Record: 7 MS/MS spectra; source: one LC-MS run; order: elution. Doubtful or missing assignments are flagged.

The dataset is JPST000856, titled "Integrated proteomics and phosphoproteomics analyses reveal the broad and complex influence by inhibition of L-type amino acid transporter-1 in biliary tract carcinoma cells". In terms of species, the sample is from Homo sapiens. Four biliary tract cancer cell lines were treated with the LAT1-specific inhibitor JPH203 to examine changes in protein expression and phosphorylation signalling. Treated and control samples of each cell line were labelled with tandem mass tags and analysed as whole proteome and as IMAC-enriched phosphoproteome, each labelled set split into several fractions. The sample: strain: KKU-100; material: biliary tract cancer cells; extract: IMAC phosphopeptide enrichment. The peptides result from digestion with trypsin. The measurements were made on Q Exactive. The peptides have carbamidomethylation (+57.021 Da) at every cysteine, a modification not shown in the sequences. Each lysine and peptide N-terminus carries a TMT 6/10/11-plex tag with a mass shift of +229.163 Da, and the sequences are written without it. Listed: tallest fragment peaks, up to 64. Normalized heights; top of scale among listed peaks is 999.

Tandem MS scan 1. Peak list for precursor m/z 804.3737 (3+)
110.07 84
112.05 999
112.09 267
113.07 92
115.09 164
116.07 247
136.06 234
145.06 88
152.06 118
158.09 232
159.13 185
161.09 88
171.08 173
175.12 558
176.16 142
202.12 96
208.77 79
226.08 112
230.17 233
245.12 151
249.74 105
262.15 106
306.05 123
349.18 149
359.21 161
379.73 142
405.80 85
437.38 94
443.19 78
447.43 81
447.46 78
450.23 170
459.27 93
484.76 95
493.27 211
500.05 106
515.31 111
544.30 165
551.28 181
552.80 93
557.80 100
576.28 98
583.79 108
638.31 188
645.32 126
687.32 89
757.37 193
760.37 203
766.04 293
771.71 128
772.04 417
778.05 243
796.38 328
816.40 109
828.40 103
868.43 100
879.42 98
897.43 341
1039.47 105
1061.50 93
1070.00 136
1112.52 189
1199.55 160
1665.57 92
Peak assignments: {"175.12": "y1", "262.15": "y2", "349.18": "y3", "450.23": "y4", "551.28": "y5", "638.31": "y6", "796.38": "y8", "897.43": "y9", "1112.52": "y11", "1199.55": "y12", "359.21": "b1", "515.31": "b2", "379.73": "b4^2+", "158.09": "y1-NH3", "245.12": "y2-NH3", "879.42": "y9-H2O", "493.27": "b7-H3PO4^2+", "557.80": "b8-H3PO4^2+", "1070.00": "b19-H3PO4^2+", "771.71": "precursor-H3PO4^3+", "112.09": "R-NH3 immonium", "230.17": "tag ion"}
Putative IDs:
1. ERSRTGS(ph)ESSQTGTSTTSSR, probability 75%
2. ERSRT(ph)GSESSQTGTSTTSSR, probability 20%
Same sequence; the site is what is uncertain.
Measured neutral mass: 2410.099 Da

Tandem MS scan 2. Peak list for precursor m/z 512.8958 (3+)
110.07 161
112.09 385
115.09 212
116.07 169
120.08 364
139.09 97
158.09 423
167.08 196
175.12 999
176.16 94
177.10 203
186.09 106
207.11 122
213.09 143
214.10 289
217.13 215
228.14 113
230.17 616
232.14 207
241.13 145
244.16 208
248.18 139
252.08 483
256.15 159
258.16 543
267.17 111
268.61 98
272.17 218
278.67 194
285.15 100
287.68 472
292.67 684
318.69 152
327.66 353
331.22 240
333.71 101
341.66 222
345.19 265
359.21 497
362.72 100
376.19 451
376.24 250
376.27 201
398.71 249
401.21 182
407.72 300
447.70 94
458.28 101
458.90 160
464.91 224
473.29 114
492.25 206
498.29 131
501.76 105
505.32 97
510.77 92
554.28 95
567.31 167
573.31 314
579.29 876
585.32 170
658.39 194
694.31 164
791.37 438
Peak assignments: {"175.12": "y1", "359.21": "b1", "258.16": "b2^2+", "341.66": "b3^2+", "447.70": "b5^2+", "158.09": "y1-NH3", "345.19": "y3-CH4SO", "492.25": "y4-CH4SO", "579.29": "y5-CH4SO", "694.31": "y6-CH4SO", "791.37": "y7-CH4SO", "498.29": "b2-NH3", "292.67": "b3-H3PO4^2+", "398.71": "b5-H3PO4^2+", "331.22": "a1", "112.09": "R-NH3 immonium", "120.08": "F immonium", "230.17": "tag ion"}
Putative IDs:
1. ERS(ph)PDSFSM(ox)R, probability 98%
Precursor mass error: +0.9 ppm | Cleavages seen: 5 of 9 | Measured neutral mass: 1535.666 Da

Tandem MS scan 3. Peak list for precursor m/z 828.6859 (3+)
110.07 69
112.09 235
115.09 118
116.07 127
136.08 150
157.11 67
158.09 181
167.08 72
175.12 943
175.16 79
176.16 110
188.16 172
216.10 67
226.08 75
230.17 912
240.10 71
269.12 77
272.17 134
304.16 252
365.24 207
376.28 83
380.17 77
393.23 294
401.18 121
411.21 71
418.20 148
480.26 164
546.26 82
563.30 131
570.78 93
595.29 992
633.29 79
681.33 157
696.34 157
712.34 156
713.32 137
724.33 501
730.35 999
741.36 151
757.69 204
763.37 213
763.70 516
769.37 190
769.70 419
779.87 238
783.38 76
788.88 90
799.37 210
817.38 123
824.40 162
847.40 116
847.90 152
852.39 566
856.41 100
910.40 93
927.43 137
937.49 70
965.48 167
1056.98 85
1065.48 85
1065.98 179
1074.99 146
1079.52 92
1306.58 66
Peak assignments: {"175.12": "y1", "304.16": "y2", "418.20": "y3", "546.26": "y4", "633.29": "y5", "730.35": "y6", "393.23": "b1", "480.26": "b2", "595.29": "b3", "724.33": "b4", "852.39": "b5", "965.48": "b6", "1079.52": "b7", "157.11": "y1-H2O", "158.09": "y1-NH3", "401.18": "y3-NH3", "712.34": "y6-H2O", "713.32": "y6-NH3", "799.37": "y7-H3PO4", "927.43": "y8-H3PO4", "570.78": "y10-H3PO4^2+", "681.33": "b10-H3PO4^2+", "365.24": "a1", "696.34": "a4", "824.40": "a5", "937.49": "a6", "216.10": "int SQ", "112.09": "R-NH3 immonium", "136.08": "Y immonium", "230.17": "tag ion"}
Putative IDs:
1. YSDEQLNS(ph)GRQS(ph)PSQNER, probability 99%
Precursor mass error: +1.6 ppm | Cleavages seen: 13 of 17 | Measured neutral mass: 2483.036 Da

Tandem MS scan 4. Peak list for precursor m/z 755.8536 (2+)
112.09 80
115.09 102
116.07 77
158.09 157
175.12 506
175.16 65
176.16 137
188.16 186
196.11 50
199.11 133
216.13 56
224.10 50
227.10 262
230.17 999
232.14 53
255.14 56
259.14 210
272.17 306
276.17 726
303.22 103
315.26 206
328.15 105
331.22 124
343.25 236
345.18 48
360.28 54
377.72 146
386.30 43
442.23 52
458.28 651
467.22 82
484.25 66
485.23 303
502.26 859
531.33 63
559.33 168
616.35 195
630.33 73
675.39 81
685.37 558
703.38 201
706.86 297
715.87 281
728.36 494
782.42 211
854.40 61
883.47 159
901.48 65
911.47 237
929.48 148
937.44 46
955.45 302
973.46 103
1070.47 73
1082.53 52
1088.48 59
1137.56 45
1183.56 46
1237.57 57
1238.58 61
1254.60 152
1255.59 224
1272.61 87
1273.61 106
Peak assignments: {"175.12": "y1", "276.17": "y2", "502.26": "y4", "728.36": "y6", "343.25": "b1", "458.28": "b2", "559.33": "b3", "616.35": "b4", "158.09": "y1-NH3", "259.14": "y2-NH3", "484.25": "y4-H2O", "485.23": "y4-NH3", "854.40": "y8-H3PO4", "955.45": "y9-H3PO4", "1070.47": "y10-H3PO4", "685.37": "b5-H3PO4", "782.42": "b6-H3PO4", "911.47": "b7-H3PO4", "1088.48": "b8-H2O", "1137.56": "b9-H3PO4", "315.26": "a1", "531.33": "a3", "706.86": "precursor-H3PO4^2+", "199.11": "int PE-CO", "227.10": "int PE", "328.15": "int PET", "112.09": "R-NH3 immonium", "230.17": "tag ion"}
Putative IDs:
1. LDTGS(ph)PEPETR, probability 99%
Precursor mass error: +0.8 ppm | Cleavages seen: 8 of 10 | Measured neutral mass: 1509.693 Da

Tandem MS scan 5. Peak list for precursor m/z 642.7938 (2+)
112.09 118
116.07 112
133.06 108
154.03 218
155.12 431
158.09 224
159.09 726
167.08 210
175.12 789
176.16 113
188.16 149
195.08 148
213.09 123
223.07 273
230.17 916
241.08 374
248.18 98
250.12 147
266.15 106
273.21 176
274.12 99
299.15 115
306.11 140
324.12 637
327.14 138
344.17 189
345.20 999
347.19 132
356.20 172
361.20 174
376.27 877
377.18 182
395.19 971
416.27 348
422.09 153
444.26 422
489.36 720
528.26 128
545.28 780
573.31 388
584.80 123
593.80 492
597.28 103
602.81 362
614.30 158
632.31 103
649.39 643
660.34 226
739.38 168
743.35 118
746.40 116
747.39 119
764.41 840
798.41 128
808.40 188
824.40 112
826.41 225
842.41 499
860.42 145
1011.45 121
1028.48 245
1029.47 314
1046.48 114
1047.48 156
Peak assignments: {"175.12": "y1", "361.20": "y2", "545.28": "y4", "345.20": "b1", "444.26": "b2", "573.31": "b3", "158.09": "y1-NH3", "344.17": "y2-NH3", "528.26": "y4-NH3", "614.30": "y5-H3PO4", "743.35": "y6-H3PO4", "842.41": "y7-H3PO4", "739.38": "b5-H3PO4", "826.41": "b6-H3PO4", "416.27": "a2", "593.80": "precursor-H3PO4^2+", "112.09": "R-NH3 immonium", "159.09": "W immonium", "230.17": "tag ion"}
Putative IDs:
1. DVES(ph)PSWR, probability 85%
2. DVESPS(ph)WR, probability 10%
Same sequence; the site is what is uncertain.
Precursor mass error: -1.5 ppm | Cleavages seen: 6 of 7 | Measured neutral mass: 1283.573 Da

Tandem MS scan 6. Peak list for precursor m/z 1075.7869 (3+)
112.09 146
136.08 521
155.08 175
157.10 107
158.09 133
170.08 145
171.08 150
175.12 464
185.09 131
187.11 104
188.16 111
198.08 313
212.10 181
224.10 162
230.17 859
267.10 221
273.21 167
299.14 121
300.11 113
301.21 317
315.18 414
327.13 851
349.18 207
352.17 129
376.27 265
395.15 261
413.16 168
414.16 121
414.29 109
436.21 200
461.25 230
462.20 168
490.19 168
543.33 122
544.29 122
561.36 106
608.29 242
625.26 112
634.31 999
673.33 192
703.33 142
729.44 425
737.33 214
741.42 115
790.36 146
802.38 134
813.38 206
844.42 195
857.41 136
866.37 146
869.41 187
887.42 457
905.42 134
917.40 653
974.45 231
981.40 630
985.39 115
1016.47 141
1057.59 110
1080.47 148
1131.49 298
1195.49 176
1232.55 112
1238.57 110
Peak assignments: nothing assigned
Putative IDs: unidentified
Measured neutral mass: 3224.339 Da

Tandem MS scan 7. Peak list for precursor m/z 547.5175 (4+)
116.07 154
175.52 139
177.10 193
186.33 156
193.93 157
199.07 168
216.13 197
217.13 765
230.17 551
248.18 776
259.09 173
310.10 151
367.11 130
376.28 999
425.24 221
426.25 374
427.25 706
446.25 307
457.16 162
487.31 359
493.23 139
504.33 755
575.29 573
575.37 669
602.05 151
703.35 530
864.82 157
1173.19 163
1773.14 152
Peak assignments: {"376.28": "y1", "504.33": "y2", "575.37": "y3", "446.25": "b2", "575.29": "b3", "703.35": "b4", "487.31": "y2-NH3", "259.09": "int EE", "230.17": "tag ion"}
Putative IDs:
1. ESEQES(ph)EEEILAQK, probability 90%
Precursor mass error: +0.5 ppm | Cleavages seen: 6 of 13 | Measured neutral mass: 2186.041 Da